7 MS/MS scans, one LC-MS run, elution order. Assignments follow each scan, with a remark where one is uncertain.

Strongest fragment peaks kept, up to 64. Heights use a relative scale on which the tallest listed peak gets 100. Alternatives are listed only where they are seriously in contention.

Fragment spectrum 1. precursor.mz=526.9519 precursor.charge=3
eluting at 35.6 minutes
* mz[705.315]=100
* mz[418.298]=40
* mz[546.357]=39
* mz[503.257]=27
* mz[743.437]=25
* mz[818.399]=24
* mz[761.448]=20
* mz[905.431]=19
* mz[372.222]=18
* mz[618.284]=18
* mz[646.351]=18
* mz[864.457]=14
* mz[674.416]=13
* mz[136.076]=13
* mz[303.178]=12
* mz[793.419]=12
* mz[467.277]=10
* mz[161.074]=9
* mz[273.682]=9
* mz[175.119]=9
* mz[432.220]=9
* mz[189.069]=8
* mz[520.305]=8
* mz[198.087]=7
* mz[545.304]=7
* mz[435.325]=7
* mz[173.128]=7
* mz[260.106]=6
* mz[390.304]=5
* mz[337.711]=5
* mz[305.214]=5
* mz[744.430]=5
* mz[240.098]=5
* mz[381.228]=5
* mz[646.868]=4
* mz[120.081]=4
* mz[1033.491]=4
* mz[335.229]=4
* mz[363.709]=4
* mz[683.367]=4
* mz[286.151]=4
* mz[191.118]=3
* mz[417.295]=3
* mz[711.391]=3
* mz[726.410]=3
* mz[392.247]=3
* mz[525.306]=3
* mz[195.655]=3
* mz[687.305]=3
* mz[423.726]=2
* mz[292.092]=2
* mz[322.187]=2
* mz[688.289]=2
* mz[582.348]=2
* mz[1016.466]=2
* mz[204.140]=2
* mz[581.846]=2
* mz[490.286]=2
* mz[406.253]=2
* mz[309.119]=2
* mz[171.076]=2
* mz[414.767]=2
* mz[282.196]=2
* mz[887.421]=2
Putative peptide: [+304.2071]-LQQSISDAEQR
Estimated confidence: 0.99
Chemical formula: C59[13C]7H112N18[15N]2O24
Theoretical neutral mass: 1577.8334 Da
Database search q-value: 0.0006
Observed mass: 1577.834 Da
Peptide ends: one end was not made by the enzyme
Peaks accounted for:
175.119,y1
303.178,y2
432.220,y3
503.257,y4
618.284,y5
705.315,y6
818.399,y7
905.431,y8
1033.491,y9
418.298,b1
546.357,b2
674.416,b3
761.448,b4
286.151,y2-NH3
687.305,y6-H2O
688.289,y6-NH3
887.421,y8-H2O
1016.466,y9-NH3
743.437,b4-H2O
390.304,a1
305.214,intact tag

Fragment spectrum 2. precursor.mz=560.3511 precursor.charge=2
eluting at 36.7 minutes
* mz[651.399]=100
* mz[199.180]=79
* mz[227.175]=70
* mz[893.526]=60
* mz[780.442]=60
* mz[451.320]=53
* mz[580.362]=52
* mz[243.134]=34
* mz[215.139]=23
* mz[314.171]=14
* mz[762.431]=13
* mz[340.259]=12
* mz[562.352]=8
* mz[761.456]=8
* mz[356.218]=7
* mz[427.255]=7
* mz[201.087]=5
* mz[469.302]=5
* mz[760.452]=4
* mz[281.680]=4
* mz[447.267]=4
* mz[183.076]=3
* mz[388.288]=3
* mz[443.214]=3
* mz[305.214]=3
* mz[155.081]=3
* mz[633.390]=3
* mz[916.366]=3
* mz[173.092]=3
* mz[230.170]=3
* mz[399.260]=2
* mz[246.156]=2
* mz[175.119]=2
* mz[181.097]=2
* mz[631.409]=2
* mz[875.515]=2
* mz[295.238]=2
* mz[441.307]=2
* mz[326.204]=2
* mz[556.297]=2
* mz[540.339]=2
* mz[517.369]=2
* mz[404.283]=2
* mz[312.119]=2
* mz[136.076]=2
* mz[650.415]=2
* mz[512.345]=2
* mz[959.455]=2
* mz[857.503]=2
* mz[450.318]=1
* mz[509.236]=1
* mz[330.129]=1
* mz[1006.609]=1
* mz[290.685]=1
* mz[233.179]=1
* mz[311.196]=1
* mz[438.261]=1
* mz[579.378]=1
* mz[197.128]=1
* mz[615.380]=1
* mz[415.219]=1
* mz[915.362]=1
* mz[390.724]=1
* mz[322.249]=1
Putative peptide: LLLEAEK[+304.2071]
Estimated confidence: 0.95
Runners-up: IILEAEK[+304.2071] (prob. 0.05)
The sequence fits with Ile and with Leu.
Chemical formula: C45[13C]7H91N9[15N]2O15
Theoretical neutral mass: 1118.6872 Da
Observed mass: 1118.688 Da
Peaks accounted for under the best match:
451.320,y1
580.362,y2
651.399,y3
780.442,y4
390.724,y4^2+
893.526,y5
447.267,y5^2+
1006.609,y6
227.175,b2
340.259,b3
469.302,b4
540.339,b5
562.352,y2-H2O
633.390,y3-H2O
762.431,y4-H2O
875.515,y5-H2O
438.261,y5-H2O^2+
322.249,b3-H2O
199.180,a2
441.307,a4
512.345,a5
173.092,int. EA-CO
183.076,int. EA-H2O
201.087,int. EA
215.139,int. LE-CO
243.134,int. LE
312.119,int. EAE-H2O
314.171,int. LEA
330.129,int. EAE
356.218,int. LLE
427.255,int. LLEA
443.214,int. LEAE
305.214,intact tag

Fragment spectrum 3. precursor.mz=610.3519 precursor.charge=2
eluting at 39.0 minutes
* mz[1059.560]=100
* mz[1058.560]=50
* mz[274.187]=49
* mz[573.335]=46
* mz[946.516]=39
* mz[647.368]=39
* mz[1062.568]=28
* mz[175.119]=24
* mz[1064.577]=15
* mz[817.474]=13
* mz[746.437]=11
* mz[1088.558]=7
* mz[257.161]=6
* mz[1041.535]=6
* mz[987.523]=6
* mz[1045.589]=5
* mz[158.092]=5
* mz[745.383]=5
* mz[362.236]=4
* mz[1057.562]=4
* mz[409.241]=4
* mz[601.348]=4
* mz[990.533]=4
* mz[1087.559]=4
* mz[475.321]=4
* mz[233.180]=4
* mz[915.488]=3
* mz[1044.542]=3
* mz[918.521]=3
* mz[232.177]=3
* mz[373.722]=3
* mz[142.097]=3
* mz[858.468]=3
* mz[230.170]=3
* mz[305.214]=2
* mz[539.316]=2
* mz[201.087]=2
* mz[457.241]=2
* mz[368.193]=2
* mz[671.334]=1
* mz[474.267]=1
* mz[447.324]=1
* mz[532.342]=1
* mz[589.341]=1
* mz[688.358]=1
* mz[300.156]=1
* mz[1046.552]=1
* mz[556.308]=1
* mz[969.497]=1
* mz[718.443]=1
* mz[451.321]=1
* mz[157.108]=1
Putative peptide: [+304.2071]-GLGDVAEVR
Estimated confidence: 0.99
Chemical formula: C46[13C]7H91N13[15N]2O17
Theoretical neutral mass: 1218.6893 Da
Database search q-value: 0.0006
Observed mass: 1218.689 Da
Peptide ends: one end was not made by the enzyme
Peaks accounted for:
175.119,y1
274.187,y2
474.267,y4
573.335,y5
688.358,y6
745.383,y7
858.468,y8
362.236,b1
475.321,b2
532.342,b3
647.368,b4
746.437,b5
817.474,b6
946.516,b7
1045.589,b8
157.108,y1-H2O
158.092,y1-NH3
257.161,y2-NH3
457.241,y4-NH3
556.308,y5-NH3
671.334,y6-NH3
447.324,a2
718.443,a5
918.521,a7
601.348,prec-H2O^2+
201.087,int. AE
300.156,int. VAE
305.214,intact tag

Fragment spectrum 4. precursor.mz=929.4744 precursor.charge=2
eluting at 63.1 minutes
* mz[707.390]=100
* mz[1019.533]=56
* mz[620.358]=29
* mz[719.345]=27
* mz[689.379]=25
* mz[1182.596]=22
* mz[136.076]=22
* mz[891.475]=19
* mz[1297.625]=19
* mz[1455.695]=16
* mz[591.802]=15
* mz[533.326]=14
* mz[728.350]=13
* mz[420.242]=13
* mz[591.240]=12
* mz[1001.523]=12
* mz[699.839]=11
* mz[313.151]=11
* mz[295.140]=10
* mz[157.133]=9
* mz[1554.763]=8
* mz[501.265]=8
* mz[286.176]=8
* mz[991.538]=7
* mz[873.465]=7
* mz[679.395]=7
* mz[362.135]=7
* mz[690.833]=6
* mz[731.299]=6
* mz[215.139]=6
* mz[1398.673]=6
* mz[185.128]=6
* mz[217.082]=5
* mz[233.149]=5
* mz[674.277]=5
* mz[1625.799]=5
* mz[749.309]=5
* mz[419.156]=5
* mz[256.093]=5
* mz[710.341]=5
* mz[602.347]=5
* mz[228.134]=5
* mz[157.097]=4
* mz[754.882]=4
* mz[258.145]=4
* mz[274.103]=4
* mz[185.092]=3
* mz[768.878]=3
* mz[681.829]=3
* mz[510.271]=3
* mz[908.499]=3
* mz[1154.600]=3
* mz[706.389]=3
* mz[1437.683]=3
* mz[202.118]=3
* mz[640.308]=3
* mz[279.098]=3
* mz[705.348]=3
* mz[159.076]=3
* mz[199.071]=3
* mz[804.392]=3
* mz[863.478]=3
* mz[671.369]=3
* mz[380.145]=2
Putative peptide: [+304.2071]-DLSSPSQYDTGVALT
Estimated confidence: 0.99
Chemical formula: C74[13C]7H129N17[15N]2O30
Theoretical neutral mass: 1856.9328 Da
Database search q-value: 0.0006
Observed mass: 1856.934 Da
Peptide ends: one end was not made by the enzyme
Peaks accounted for:
233.149,y2
420.242,b1
533.326,b2
620.358,b3
707.390,b4
891.475,b6
1019.533,b7
1182.596,b8
1297.625,b9
1398.673,b10
1455.695,b11
1554.763,b12
1625.799,b13
215.139,y2-H2O
286.176,y3-H2O
602.347,b3-H2O
689.379,b4-H2O
873.465,b6-H2O
1001.523,b7-H2O
1437.683,b11-H2O
679.395,a4
863.478,a6
991.538,a7
1154.600,a8
157.097,int. GV
157.133,int. AL-CO
159.076,int. TG
185.092,int. SP
185.128,int. AL
199.071,int. DT-H2O
217.082,int. DT
228.134,int. GVA
256.093,int. DTG-H2O
258.145,int. TGV
274.103,int. DTG
279.098,int. YD
295.140,int. PSQ-H2O
313.151,int. PSQ
362.135,int. YDT-H2O
380.145,int. YDT
591.240,int. PSQYD
136.076,Y immonium

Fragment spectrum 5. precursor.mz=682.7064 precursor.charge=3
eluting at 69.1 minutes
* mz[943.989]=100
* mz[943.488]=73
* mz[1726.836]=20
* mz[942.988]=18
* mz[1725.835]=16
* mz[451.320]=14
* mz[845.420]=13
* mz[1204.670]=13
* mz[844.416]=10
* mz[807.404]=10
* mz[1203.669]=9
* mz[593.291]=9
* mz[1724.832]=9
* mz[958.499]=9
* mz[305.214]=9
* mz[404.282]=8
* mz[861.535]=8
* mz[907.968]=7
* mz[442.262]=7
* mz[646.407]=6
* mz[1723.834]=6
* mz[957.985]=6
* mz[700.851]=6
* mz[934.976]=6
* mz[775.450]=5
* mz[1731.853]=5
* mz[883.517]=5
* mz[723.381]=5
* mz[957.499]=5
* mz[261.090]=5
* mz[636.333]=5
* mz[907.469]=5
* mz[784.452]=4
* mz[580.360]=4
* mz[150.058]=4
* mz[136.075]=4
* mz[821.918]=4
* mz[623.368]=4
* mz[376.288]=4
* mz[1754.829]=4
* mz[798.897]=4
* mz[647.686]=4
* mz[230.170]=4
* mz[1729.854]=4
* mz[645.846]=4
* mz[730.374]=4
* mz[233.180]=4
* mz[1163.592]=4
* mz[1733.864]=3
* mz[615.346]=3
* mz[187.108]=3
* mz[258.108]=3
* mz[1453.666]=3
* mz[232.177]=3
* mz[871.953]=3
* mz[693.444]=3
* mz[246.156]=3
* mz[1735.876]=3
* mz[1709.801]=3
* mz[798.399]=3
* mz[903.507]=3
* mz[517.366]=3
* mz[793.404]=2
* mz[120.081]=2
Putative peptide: none found
Observed mass: 2045.097 Da

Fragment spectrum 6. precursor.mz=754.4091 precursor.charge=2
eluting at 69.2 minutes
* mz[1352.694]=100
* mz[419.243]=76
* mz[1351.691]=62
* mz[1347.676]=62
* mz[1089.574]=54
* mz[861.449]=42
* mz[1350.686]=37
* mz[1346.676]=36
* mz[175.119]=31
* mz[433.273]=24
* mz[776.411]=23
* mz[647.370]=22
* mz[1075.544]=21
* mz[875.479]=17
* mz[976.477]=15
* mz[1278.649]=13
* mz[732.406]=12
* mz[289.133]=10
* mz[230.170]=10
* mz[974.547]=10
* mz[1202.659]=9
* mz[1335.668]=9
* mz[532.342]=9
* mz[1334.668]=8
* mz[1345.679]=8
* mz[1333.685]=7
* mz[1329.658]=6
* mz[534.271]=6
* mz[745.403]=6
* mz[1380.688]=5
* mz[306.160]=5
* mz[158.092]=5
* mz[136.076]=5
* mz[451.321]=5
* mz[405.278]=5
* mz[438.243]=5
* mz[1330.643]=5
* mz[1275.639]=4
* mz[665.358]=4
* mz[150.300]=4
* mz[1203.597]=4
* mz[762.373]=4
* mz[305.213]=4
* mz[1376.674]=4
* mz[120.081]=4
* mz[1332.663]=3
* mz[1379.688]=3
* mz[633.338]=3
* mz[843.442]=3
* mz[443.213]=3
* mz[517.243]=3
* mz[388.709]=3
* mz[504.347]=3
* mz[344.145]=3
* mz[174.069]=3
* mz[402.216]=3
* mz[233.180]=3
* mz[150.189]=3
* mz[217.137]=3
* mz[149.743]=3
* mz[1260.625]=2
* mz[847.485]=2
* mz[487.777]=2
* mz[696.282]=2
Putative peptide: [+304.2071]-QVDEVVDIMR
Estimated confidence: 0.99
Chemical formula: C58[13C]7H111N15[15N]2O21S
Theoretical neutral mass: 1506.8037 Da
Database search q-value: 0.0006
Observed mass: 1506.804 Da
Peptide ends: one end was not made by the enzyme
Peaks accounted for:
175.119,y1
306.160,y2
419.243,y3
534.271,y4
633.338,y5
732.406,y6
861.449,y7
976.477,y8
1075.544,y9
433.273,b1
532.342,b2
647.370,b3
776.411,b4
875.479,b5
974.547,b6
1089.574,b7
1202.659,b8
158.092,y1-NH3
289.133,y2-NH3
402.216,y3-NH3
517.243,y4-NH3
843.442,y7-H2O
405.278,a1
504.347,a2
847.485,a5
745.403,prec-H2O^2+
344.145,int. VDE
443.213,int. VDEV
305.213,intact tag

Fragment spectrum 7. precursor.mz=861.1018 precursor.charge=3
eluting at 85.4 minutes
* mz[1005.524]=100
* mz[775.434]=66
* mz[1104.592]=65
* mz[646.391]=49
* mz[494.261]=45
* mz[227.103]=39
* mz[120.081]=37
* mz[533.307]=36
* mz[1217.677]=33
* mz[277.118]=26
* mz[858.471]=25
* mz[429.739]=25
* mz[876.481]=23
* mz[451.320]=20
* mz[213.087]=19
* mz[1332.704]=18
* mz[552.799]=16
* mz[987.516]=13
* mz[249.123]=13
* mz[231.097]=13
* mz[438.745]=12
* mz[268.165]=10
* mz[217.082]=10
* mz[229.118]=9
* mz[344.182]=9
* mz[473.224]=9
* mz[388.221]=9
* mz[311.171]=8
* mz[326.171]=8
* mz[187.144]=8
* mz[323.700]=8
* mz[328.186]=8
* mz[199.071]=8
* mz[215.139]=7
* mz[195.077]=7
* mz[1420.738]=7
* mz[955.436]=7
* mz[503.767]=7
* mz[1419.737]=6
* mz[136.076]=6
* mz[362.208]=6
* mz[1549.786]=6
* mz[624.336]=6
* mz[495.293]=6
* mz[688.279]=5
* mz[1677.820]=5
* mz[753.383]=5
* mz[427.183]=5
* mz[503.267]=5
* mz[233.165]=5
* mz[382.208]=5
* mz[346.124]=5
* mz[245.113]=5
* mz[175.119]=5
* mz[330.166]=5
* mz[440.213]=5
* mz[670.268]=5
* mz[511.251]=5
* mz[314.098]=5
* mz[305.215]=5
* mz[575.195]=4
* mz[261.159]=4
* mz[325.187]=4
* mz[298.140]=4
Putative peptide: [+304.2071]-PMLETEVLDSEEGGLATIFEP
Estimated confidence: 0.99
Chemical formula: C108[13C]7H182N22[15N]2O40S
Theoretical neutral mass: 2580.2841 Da
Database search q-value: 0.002
Observed mass: 2580.284 Da
Peaks accounted for:
245.113,y2
533.307,b2
646.391,b3
775.434,b4
876.481,b5
1005.524,b6
1104.592,b7
1217.677,b8
1332.704,b9
1419.737,b10
1677.820,b12
227.103,y2-H2O
858.471,b5-H2O
987.516,b6-H2O
187.144,int. TI-CO
199.071,int. SE-H2O
213.087,int. ET-H2O
215.139,int. TI
217.082,int. SE
229.118,int. EV
231.097,int. ET
233.165,int. IF-CO
249.123,int. FE-CO
261.159,int. IF
277.118,int. FE
326.171,int. LET-H2O
328.186,int. VLD
330.166,int. TEV
344.182,int. LET
346.124,int. SEE
362.208,int. TIF
473.224,int. LETE
120.081,F immonium
305.215,intact tag
1420.738,b10 isotope

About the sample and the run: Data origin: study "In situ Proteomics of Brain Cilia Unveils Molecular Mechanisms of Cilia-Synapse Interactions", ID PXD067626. Species sampled: Mus musculus. Conditions of this sample: extract: streptavidin-enriched biotinylated proteins; fraction: fraction 3. The protease here was trypsin. Peptide fragmentation: HCD.